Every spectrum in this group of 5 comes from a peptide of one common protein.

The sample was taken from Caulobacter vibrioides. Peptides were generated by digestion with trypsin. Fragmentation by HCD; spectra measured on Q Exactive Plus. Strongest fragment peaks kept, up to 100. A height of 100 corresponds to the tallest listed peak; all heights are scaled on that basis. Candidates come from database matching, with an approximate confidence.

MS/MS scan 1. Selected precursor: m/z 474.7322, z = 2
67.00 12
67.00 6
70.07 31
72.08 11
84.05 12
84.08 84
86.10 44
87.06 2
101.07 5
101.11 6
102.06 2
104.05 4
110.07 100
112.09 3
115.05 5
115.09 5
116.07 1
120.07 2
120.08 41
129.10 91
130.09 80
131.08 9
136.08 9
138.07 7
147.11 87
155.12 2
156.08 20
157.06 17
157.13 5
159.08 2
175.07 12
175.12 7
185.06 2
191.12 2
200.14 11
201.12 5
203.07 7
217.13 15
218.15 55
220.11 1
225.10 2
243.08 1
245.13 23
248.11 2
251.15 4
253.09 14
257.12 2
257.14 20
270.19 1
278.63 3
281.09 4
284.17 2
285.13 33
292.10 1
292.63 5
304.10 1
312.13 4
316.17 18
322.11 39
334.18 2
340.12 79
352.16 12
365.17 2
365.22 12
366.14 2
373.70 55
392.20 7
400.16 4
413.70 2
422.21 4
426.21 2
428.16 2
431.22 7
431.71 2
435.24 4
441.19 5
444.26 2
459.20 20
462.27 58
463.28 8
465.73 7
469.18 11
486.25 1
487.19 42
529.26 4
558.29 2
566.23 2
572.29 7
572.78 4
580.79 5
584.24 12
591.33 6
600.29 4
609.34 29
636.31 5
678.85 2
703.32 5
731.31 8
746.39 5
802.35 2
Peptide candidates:
  SDHFPFAK - very high
Peaks accounted for:
70.07 Imm-P
84.08 Imm-K-NH3
101.11 Imm-K
110.07 Imm-H
120.08 Imm-F
129.10 y1-H2O
130.09 y1-NH3
147.11 y1
175.07 a2
185.06 b2-H2O
200.14 y2-H2O
201.12 y2-NH3
203.07 b2
217.13 int. FP-CO
218.15 y2
225.10 int. DH-CO
245.13 int. FP
253.09 int. DH
257.14 int. HF-CO
285.13 int. HF
292.63 b5^2
312.13 a3
316.17 int. PFA
322.11 b3-H2O
340.12 b3
365.22 y3
373.70 y6^2
392.20 int. FPF
400.16 int. DHF
422.21 y7-H2O^2
431.22 y7^2
459.20 a4
462.27 y4
465.73 precursor-H2O^2
469.18 b4-H2O
487.19 b4
566.23 b5-H2O
584.24 b5
609.34 y5
703.32 a6
731.31 b6
746.39 y6
802.35 b7

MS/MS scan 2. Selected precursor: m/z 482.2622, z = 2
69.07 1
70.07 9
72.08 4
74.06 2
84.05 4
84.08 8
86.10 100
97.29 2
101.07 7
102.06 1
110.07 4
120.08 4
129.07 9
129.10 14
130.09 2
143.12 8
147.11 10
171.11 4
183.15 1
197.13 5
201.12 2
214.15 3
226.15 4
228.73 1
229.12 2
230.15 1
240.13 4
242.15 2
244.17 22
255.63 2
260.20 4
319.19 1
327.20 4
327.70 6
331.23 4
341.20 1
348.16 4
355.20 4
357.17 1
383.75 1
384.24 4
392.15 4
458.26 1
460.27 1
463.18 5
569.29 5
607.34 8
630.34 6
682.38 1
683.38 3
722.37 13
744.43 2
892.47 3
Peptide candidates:
  AGLDFEALK - very high
Peaks accounted for:
84.05 Imm-E-H2O
84.08 Imm-K-NH3
86.10 Imm-L/I
101.07 a2
102.06 Imm-E
120.08 Imm-F
129.07 b2
129.10 y1-H2O
130.09 y1-NH3
143.12 int. GL-CO
147.11 y1
171.11 int. GL
201.12 int. LD-CO
214.15 a3
229.12 int. LD
242.15 b3
260.20 y2
331.23 y3
348.16 int. FEA
357.17 b4
392.15 int. DFE
460.27 y4
463.18 int. DFEA
607.34 y5
722.37 y6
892.47 y8

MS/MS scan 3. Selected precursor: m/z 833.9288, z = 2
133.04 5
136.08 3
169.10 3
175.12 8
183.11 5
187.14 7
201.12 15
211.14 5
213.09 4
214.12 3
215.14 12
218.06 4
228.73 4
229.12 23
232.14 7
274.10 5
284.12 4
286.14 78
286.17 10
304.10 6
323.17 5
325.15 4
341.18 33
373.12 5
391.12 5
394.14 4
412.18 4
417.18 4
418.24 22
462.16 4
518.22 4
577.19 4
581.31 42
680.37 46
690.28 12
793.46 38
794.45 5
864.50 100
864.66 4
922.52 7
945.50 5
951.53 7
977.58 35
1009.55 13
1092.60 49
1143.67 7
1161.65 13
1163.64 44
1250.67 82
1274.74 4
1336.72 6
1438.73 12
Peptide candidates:
  LDGMSADIALVYSVGR - very high
Peaks accounted for:
136.08 Imm-Y
175.12 y1
201.12 a2
229.12 b2
232.14 y2
274.10 int. SAD
286.14 b3
304.10 int. DGM
417.18 b4
418.24 y4
581.31 y5
680.37 y6
690.28 b7
793.46 y7
864.50 y8
977.58 y9
1092.60 y10
1163.64 y11
1250.67 y12
1438.73 y14

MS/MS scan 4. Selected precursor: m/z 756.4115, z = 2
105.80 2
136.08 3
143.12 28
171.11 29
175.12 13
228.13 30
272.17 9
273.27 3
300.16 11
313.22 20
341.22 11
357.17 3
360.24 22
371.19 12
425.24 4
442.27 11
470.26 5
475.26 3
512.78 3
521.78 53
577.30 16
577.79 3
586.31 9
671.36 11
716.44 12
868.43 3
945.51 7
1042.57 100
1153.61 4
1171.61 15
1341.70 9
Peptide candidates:
  AVGLEPGGDLKDGKR - very high
Peaks accounted for:
143.12 a2
171.11 b2
175.12 y1
228.13 b3
300.16 int. GLE
313.22 a4
341.22 b4
360.24 y3
442.27 a5
470.26 b5
475.26 y4
512.78 y10-H2O^2
521.78 y10^2
577.30 y11-H2O^2
577.79 y11-NH3^2
586.31 y11^2
671.36 y13^2
716.44 y6
945.51 y9
1042.57 y10
1153.61 y11-H2O
1171.61 y11
1341.70 y13

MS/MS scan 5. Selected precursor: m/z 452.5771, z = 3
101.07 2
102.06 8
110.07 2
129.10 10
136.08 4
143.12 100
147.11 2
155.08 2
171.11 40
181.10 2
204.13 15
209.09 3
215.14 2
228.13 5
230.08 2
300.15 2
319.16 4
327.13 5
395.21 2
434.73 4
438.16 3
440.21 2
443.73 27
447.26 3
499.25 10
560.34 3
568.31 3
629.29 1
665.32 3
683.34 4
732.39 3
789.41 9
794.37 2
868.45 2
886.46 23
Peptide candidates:
  AVGLEPGGDLKDGK - very high
Peaks accounted for:
102.06 Imm-E
129.10 y1-H2O
143.12 a2
147.11 y1
155.08 int. PG
171.11 b2
204.13 y2
228.13 b3
230.08 int. GGD
300.15 int. GLE
319.16 y3
327.13 int. PGGD
395.21 y8^2
434.73 y9-H2O^2
440.21 int. PGGDL
443.73 y9^2
447.26 y4
499.25 y10-H2O^2
560.34 y5
568.31 int. PGGDLK
732.39 y7
789.41 y8
868.45 y9-H2O
886.46 y9

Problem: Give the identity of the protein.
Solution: M28-family zinc peptidase (CCNA_03205, A0A0H3CE84).

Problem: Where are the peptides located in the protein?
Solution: AVGLEPGGDLKDGK (65-78), AVGLEPGGDLKDGKR (65-79), AGLDFEALK (258-266), SDHFPFAK (452-459), LDGMSADIALVYSVGR (506-521).

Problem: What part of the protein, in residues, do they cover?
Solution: The peptides cover 48 of the 550 residues, i.e. 9%.